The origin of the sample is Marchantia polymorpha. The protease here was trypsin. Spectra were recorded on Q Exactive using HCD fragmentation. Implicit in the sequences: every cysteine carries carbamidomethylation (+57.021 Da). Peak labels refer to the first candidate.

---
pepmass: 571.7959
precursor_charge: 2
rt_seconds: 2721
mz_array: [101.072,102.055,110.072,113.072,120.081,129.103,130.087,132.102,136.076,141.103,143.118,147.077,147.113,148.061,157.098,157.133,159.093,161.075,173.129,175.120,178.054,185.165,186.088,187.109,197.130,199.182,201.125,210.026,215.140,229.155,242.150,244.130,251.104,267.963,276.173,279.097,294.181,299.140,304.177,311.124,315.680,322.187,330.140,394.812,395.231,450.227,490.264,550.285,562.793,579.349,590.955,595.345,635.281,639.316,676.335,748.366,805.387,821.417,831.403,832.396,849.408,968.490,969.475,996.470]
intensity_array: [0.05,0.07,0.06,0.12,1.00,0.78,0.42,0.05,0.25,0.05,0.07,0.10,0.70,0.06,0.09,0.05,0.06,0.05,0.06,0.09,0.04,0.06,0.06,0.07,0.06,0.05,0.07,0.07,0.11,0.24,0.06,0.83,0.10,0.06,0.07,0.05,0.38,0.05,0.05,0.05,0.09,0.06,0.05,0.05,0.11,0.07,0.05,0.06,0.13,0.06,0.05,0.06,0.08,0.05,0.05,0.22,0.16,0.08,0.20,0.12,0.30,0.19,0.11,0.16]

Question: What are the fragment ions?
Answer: {"147.11": "y1", "294.18": "y2", "395.23": "y3", "595.35": "y5", "304.18": "b2", "635.28": "b5", "748.37": "b6", "849.41": "b7", "996.47": "b8", "129.10": "y1-H2O", "130.09": "y1-NH3", "276.17": "y2-H2O", "821.42": "y7-H2O", "831.40": "b7-H2O", "832.40": "b7-NH3", "968.49": "a8", "562.79": "parent-H2O^2", "173.13": "int. SL-CO", "197.13": "int. LT-H2O", "201.13": "int. SL", "215.14": "int. LT", "102.06": "Imm-E", "120.08": "Imm-F"}

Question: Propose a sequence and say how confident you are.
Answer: FRDESLTFK - 0.99

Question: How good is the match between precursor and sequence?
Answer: Taking 571.7957 as the calculated m/z, the error equals +0.4 ppm.

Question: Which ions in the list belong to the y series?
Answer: y1, y2, y3 and y5.

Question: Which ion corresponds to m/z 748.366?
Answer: Ion: b6. m/z: 748.366. Corresponds to the first 6 residues (FRDESL), charge 1+.